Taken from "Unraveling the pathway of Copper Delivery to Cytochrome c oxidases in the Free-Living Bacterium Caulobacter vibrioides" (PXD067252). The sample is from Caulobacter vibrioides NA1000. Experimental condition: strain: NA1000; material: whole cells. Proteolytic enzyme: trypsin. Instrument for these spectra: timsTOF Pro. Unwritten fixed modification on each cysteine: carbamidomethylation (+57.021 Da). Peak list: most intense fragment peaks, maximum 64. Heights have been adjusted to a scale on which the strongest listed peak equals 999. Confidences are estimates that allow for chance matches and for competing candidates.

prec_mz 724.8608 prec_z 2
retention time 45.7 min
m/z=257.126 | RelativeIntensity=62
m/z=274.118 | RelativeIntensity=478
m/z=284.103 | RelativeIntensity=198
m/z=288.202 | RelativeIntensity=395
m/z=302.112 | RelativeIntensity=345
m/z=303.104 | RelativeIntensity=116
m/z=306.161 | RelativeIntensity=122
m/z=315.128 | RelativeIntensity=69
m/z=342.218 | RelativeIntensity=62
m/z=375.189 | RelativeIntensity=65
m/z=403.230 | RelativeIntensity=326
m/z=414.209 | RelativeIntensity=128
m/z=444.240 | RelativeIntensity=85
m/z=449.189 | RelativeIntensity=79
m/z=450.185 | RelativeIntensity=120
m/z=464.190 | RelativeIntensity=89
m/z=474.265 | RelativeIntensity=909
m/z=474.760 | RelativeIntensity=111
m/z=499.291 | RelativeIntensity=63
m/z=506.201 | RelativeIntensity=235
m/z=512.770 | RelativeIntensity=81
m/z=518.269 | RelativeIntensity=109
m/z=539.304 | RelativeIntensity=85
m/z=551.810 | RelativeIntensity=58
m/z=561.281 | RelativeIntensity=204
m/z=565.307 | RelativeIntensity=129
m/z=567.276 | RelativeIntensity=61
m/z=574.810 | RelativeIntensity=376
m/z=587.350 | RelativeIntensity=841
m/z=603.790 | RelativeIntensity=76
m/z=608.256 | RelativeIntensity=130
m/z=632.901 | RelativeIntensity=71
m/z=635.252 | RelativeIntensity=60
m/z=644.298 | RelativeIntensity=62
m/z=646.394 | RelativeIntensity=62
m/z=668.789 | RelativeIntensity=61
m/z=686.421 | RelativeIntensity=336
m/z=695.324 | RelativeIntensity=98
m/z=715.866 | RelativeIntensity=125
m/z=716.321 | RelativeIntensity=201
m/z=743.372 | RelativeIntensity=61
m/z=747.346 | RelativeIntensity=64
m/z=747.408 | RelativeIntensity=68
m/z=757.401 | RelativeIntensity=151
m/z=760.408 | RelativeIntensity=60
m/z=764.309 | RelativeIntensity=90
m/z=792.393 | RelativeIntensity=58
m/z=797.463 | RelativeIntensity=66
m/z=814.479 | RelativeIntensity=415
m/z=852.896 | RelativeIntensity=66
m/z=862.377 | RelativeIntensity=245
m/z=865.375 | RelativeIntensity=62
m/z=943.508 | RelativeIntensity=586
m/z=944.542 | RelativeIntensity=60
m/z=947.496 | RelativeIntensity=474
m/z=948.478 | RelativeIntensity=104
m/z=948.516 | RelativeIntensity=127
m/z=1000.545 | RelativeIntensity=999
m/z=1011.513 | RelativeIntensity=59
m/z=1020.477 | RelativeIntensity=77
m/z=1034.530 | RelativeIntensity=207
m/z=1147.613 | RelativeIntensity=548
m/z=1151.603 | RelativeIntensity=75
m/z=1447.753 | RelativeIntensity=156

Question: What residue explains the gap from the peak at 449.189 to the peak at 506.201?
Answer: Subtraction gives 57.012, which matches the residue mass of glycine (G) (57.021).

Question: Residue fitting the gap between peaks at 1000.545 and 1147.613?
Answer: The residue mass of phenylalanine (F) is 147.068, which matches the gap of 147.068.

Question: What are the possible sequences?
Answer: DWFGEQVIADLR
Estimated confidence: almost certain

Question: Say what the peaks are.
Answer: 288.202: y(2) | 403.230: y(3) | 474.265: y(4) | 587.350: y(5) | 686.421: y(6) | 814.479: y(7) | 943.508: y(8) | 1000.545: y(9) | 1147.613: y(10) | 302.112: b(2) | 449.189: b(3) | 506.201: b(4) | 635.252: b(5) | 862.377: b(7) | 797.463: y(7)-NH3 | 565.307: y(10)-H2O++ | 284.103: b(2)-H2O | 274.118: a(2) | 715.866: p-H2O++ | 315.128: int GEQ

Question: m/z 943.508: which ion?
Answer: That's y(8) at m/z 943.508, in other words the last 8 residues (EQVIADLR), charge 1+.

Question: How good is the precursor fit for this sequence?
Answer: Since the calculated m/z is 724.8621, the error works out to -1.7 ppm.